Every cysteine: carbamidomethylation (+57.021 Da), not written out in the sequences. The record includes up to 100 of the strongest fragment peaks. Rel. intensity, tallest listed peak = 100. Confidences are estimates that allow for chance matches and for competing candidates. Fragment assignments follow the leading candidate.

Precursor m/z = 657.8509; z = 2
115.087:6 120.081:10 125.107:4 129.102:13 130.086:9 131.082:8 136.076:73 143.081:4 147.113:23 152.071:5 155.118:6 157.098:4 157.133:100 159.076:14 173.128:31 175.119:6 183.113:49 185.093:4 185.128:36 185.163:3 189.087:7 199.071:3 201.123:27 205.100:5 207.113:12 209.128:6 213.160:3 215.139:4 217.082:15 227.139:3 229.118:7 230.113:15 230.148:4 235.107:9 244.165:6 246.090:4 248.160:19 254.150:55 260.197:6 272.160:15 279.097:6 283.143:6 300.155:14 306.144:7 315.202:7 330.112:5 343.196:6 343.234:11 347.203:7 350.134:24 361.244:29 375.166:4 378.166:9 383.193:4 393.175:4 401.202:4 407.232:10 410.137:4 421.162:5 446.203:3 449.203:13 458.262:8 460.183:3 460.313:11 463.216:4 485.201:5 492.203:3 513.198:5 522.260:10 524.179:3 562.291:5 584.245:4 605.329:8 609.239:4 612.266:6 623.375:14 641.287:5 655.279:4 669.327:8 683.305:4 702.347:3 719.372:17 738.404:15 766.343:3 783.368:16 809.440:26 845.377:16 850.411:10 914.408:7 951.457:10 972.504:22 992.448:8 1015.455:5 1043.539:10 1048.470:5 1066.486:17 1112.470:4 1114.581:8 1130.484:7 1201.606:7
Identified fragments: 147.113 (y1 +K); 248.160 (y2 +T); 361.244 (y3 +L); 460.313 (y4 +V); 623.375 (y5 +Y); 738.404 (y6 +D); 809.440 (y7 +A); 972.504 (y8 +Y); 1043.539 (y9 +A); 1114.581 (y10 +A); 1201.606 (y11 +S); 201.123 (b2 +LS); 272.160 (b3 +A); 343.196 (b4 +A); 129.102 (y1-H2O); 130.086 (y1-NH3); 230.148 (y2-H2O); 343.234 (y3-H2O); 183.113 (b2-H2O); 254.150 (b3-H2O); 173.128 (a2); 244.165 (a3); 315.202 (a4); 115.087 (int(AA-CO)); 131.082 (int(SA-CO)); 143.081 (int(AA)); 159.076 (int(SA)); 185.163 (int(VL-CO)); 207.113 (int(AY-CO)); 213.160 (int(VL)); 215.139 (int(LT)); 230.113 (int(SAA)); 235.107 (int(AY)); 279.097 (int(DY)); 306.144 (int(AAY)); 350.134 (int(YAD)); 378.166 (int(DYV)); 393.175 (int(SAAY)); 449.203 (int(ADYV)); 513.198 (int(YADY)); 136.076 (imm Y)
Rank 1: LSAAYADYVLTK (confident, 99%)
Modifications: none
Chemical formula: C61H95N13O19
Precursor mass error: +0.4 ppm
Intensity explained: 56%
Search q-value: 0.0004
Precursor neutral mass: 1313.687 Da
Residues whose order the peaks leave open: none

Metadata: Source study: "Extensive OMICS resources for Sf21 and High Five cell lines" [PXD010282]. Species in the dataset: Spodoptera frugiperda and Trichoplusia ni. The sample: strain: Sf21; material: cells; extract: tryptic peptides, high pH reversed-phase prefractionated; method: MaxQuant Andromeda peak list, HCD FTMS. Enzyme: trypsin. Fragments with a clear isotope pattern were recalculated as singly charged ions.